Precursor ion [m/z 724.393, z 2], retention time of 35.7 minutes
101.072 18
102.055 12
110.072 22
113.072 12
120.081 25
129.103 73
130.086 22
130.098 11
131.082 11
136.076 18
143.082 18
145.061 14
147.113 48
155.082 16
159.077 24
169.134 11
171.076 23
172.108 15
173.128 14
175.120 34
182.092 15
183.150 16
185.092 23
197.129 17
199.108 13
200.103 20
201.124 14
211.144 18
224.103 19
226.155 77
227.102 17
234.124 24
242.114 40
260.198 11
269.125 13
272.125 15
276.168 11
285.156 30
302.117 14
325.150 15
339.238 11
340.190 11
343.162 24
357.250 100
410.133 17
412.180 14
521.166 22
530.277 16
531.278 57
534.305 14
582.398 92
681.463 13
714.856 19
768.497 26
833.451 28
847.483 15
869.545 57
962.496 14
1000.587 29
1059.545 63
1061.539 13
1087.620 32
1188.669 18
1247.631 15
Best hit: ASTTSMTSVPKPLK - 99%
Formula: C62H110N16O21S; Monoisotopic mass: 1446.7752 Da; Matched intensity: 40%; Protein: 26S proteasome non-ATPase regulatory subunit 2 (Rpn1, Q9VW54); Protein positions: 82-95; Protein's organism: Drosophila melanogaster; Residues the ladder does not order: A1-S2, P10-K11
Peak identities:
101.072 18 unassigned
102.055 12 unassigned
110.072 22 unassigned
113.072 12 unassigned
120.081 25 unassigned
129.103 73 y1-18
130.086 22 y1-17
130.098 11 unassigned
131.082 11 a2
136.076 18 unassigned
143.082 18 unassigned
145.061 14 unassigned
147.113 48 y1
155.082 16 unassigned
159.077 24 b2
169.134 11 unassigned
171.076 23 unassigned
172.108 15 unassigned
173.128 14 unassigned
175.120 34 unassigned
182.092 15 unassigned
183.150 16 unassigned
185.092 23 unassigned
197.129 17 unassigned
199.108 13 unassigned
200.103 20 unassigned
201.124 14 unassigned
211.144 18 unassigned
224.103 19 unassigned
226.155 77 unassigned
227.102 17 unassigned
234.124 24 unassigned
242.114 40 b3-18
260.198 11 y2
269.125 13 unassigned
272.125 15 unassigned
276.168 11 unassigned
285.156 30 unassigned
302.117 14 unassigned
325.150 15 unassigned
339.238 11 y3-18
340.190 11 unassigned
343.162 24 b4-18
357.250 100 y3
410.133 17 unassigned
412.180 14 unassigned
521.166 22 unassigned
530.277 16 unassigned
531.278 57 unassigned
534.305 14 unassigned
582.398 92 y5
681.463 13 y6
714.856 19 unassigned
768.497 26 y7
833.451 28 unassigned
847.483 15 unassigned
869.545 57 y8
962.496 14 unassigned
1000.587 29 y9
1059.545 63 unassigned
1061.539 13 unassigned
1087.620 32 y10
1188.669 18 y11
1247.631 15 unassigned

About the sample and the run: The material is from Drosophila melanogaster. The proteins had been digested by trypsin. Measured on Q Exactive (HCD).